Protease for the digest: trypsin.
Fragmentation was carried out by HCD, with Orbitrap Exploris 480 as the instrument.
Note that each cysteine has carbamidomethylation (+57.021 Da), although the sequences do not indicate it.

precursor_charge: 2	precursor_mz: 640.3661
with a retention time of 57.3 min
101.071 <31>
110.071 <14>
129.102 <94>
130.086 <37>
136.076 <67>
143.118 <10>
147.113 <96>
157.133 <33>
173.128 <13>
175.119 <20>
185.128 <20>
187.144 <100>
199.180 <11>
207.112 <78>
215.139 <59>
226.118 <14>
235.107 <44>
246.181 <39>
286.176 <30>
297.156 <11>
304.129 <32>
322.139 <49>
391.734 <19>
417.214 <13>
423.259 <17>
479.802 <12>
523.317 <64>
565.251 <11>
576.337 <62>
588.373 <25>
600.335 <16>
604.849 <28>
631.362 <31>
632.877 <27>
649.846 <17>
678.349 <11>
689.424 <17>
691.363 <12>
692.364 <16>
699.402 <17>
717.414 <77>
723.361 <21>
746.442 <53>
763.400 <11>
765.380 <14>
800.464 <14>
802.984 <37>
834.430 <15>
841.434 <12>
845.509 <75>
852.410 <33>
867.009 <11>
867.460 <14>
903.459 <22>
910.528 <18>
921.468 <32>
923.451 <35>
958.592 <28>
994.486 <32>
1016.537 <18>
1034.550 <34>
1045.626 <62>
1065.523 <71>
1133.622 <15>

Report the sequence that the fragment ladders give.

The precursor has m/z 640.3661 and charge 2+, which gives a neutral mass of 1278.718 Da.

y series, C-terminal residue first, counted from water plus a proton (19.018):
y1 147.113: +128.095 = K
y2 246.181: +99.068 = V
y(n) 588.373: +342.192 = perhaps R + W (order unknown)
y(n) 717.414: +129.041 = E
y(n) 845.509: +128.095 = K
y(n) 958.592: +113.083 = L/I
y(n) 1045.626: +87.034 = S
Gap between the last y ion and the whole peptide (MH+): 234.10 = perhaps A + Y, or F + S, or H + P (order unknown)

b fragments, read from the N-terminus, starting with one proton (1.007):
b2 235.107: +234.100 = perhaps A + Y, or F + S, or H + P (order unknown)
b3 322.139: +87.032 = S
b(n) 692.364: +370.225 = a gap that this step does not resolve
b(n) 763.400: +71.036 = A
b(n) 834.430: +71.030 = A
b(n) 921.468: +87.038 = S
b(n) 1034.550: +113.082 = L/I
b(n) 1133.622: +99.072 = V
Mass difference, last b ion to MH+ minus H2O: 128.09 = K

Together the steps give <234.100>SLKEAASLVK, with each open stretch written as its mass. L = Leu or Ile.

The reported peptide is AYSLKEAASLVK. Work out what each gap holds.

AY weighs 234.100, for the gap of 234.100.
Its calculated mass is 1278.718 Da, and the precursor gives 1278.718.

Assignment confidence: very high
Labelled peaks: y1 at 147.113 | y1-H2O at 129.102 | a2 at 207.112 | y7 at 717.414 | y8 at 845.509 | Y immonium at 136.076 | y10^2+ at 523.317 | y10 at 1045.626 | b3 at 322.139 | b2 at 235.107 | y2 at 246.181 | y1-NH3 at 130.086 | b10 at 1034.550 | b3-H2O at 304.129 | b9 at 921.468 | prec-H2O^2+ at 631.362 | y6-NH3^2+ at 286.176 | y11^2+ at 604.849 | y9 at 958.592 | y6 at 588.373 | b9-H2O at 903.459 | b10-H2O at 1016.537 | y8^2+ at 423.259 | y7-H2O at 699.402 | b6 at 692.364 | b11 at 1133.622 | b8 at 834.430 | b4-H2O at 417.214 | y9^2+ at 479.802 | b7 at 763.400
Probably mixed in: TLAAASSLGMTEK, charge 2, m/z 640.33; its peaks: b2 at 215.139 | y6 at 678.349 | y7 at 765.380 | y8 at 852.410 | y9 at 923.451 | y10 at 994.486 | y11 at 1065.523